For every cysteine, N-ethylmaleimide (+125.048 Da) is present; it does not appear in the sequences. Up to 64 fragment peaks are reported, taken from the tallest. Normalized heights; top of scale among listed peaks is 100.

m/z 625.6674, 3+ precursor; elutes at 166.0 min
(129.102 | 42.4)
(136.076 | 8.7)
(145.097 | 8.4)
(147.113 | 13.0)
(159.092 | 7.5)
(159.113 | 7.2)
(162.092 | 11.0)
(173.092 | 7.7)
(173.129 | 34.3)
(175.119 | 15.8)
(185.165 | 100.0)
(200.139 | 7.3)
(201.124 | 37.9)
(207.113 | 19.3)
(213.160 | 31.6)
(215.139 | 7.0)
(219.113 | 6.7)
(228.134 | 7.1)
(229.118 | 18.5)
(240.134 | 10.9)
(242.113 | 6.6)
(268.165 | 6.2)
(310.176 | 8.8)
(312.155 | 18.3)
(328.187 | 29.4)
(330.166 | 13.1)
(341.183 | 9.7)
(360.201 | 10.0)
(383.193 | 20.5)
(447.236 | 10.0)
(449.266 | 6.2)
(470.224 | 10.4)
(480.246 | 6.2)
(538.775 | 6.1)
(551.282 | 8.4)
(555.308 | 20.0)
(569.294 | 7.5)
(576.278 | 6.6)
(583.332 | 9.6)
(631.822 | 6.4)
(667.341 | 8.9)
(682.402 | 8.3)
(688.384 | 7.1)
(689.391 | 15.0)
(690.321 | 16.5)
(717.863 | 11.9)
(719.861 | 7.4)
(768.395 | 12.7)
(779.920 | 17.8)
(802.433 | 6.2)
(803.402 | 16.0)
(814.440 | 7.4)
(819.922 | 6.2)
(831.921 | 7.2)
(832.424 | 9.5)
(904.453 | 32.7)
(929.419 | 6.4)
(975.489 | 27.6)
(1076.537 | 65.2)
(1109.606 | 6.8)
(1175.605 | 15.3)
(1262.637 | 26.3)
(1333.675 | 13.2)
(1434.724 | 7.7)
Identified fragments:
y1-H2O 129.102
immonium Y 136.076
int TA-CO 145.097
y1 147.113
int TA 173.092
int VT-CO 173.129
a2 185.165
int LN-CO 200.139
int VT 201.124
b2 213.160
int IT 215.139
int LN 228.134
int DI 229.118
y2 310.176
int DIT-H2O 312.155
b3 328.187
int DIT 330.166
y3 447.236
y9^2 538.775
y4 576.278
y11^2 631.822
y12^2 667.341
y5 690.321
y13^2 717.863
y6 803.402
y15^2 831.921
y15^2 13C 832.424
y7 904.453
y8 975.489
y9 1076.537
y10 1175.605
y11 1262.637
y12 1333.675
y13 1434.724
Peptide: IVDITASVTATLNEHYK
Est. probability: 99%
Precursor mass error: +1.0 ppm
Explained intensity: 69%
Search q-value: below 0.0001
Protein: SD07707p (CG1371, Q95SU3)
Location: 127-143
Neutral mass: 1873.980 Da

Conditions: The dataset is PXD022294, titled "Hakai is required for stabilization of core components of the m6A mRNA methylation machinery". The biological material was derived from Drosophila melanogaster. Sample details: strain: S2R+; material: cells; genotype: control knockdown (lacZ dsRNA). Proteins were proteolysed with trypsin. Instrument used: Q Exactive Plus. Fragmentation used: HCD.